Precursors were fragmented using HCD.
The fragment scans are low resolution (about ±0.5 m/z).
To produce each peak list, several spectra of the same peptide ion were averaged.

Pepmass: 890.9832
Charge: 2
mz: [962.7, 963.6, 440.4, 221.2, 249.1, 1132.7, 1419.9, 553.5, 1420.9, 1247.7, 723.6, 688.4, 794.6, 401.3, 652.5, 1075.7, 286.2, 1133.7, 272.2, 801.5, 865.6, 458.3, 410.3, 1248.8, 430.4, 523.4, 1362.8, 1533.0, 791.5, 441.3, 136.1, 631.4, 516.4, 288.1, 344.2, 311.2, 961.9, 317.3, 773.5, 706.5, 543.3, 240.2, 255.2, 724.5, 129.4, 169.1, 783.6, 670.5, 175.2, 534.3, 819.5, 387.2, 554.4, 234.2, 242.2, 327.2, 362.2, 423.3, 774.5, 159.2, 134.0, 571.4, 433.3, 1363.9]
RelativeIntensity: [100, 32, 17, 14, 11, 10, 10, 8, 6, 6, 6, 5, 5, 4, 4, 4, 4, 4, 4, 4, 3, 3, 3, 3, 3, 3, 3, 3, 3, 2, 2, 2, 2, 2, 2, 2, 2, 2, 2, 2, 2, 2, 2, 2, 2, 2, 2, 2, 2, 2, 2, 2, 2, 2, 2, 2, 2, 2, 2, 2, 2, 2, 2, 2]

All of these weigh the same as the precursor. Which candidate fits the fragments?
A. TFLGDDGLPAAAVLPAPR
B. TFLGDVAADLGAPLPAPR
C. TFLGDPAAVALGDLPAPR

Final answer: A, TFLGDDGLPAAAVLPAPR. Matched b and y ions stand at 21 for A, 11 for B and 13 for C.

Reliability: high
Ion assignments:
  175.2 y1+
  221.2 a2+
  249.1 b2+
  255.2 y2-NH3+
  272.2 y2+
  344.2 b3-H2O+
  362.2 b3+
  401.3 b4-H2O+
  440.4 y4+
  441.3 y4+ iso1
  516.4 b5-H2O+
  534.3 b5+
  553.5 y5+
  554.4 y5+ iso1
  631.4 b6-H2O+
  652.5 y6+
  688.4 b7-H2O+
  723.6 y7+
  724.5 y7+ iso1
  791.5 a8+
  794.6 y8+
  801.5 b8-H2O+
  819.5 b8+
  865.6 y9+
  962.7 y10+
  963.6 y10+ iso1
  1075.7 y11+
  1132.7 y12+
  1133.7 y12+ iso1
  1247.7 y13+
  1248.8 y13+ iso1
  1362.8 y14+
  1363.9 y14+ iso1
  1419.9 y15+
  1533.0 y16+